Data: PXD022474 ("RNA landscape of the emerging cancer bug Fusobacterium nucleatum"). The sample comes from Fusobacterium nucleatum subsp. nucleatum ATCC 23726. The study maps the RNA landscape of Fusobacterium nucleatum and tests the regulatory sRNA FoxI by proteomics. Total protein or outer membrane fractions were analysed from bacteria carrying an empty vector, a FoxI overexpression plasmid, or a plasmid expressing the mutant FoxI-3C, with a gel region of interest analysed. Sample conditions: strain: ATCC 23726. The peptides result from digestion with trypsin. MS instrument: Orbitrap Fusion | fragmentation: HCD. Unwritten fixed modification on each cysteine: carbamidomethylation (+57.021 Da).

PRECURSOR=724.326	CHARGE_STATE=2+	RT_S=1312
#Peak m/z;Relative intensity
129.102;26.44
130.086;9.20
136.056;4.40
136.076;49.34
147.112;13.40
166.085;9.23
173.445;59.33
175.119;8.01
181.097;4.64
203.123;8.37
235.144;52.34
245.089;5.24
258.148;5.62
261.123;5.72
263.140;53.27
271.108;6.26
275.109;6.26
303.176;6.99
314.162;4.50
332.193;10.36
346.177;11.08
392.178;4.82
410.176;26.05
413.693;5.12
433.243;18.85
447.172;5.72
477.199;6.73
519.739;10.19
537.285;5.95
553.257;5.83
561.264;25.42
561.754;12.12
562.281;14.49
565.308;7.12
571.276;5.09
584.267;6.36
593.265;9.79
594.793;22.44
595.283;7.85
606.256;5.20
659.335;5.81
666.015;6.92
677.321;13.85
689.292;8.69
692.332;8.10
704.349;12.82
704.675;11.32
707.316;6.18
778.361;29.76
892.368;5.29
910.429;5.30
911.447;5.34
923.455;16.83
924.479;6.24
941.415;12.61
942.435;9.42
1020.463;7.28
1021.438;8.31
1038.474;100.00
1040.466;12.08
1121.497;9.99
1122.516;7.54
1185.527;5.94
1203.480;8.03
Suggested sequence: YVM(+15.99)PYTDETGQK
ID confidence: 0.99
Calculated monoisotopic mass: 1446.6337 Da | Backbone bonds with an ion: 9 of 11 | Source protein: SH3b domain-containing protein (HMPREF0397_0745, D5RC10) | Protein positions: 303-314 | Protein's organism: Fusobacterium nucleatum | Observed mass: 1446.637 Da | Residues the ladder does not order: Y1-V2, G10-Q11
Fragment annotation:
147.112  y1
332.193  y3
433.243  y4
562.281  y5
677.321  y6
778.361  y7
941.415  y8
1038.474  y9
519.739  y9^2
1185.527  y10
593.265  y10^2
263.140  b2
410.176  b3
129.102  y1-H2O
130.086  y1-NH3
258.148  y2-NH3
1020.463  y9-H2O
1021.438  y9-NH3
561.264  y10-CH4SO^2
346.177  b3-CH4SO
235.144  a2
261.123  int. PY
447.172  int. TDET
477.199  int. PYTD
136.076  immonium Y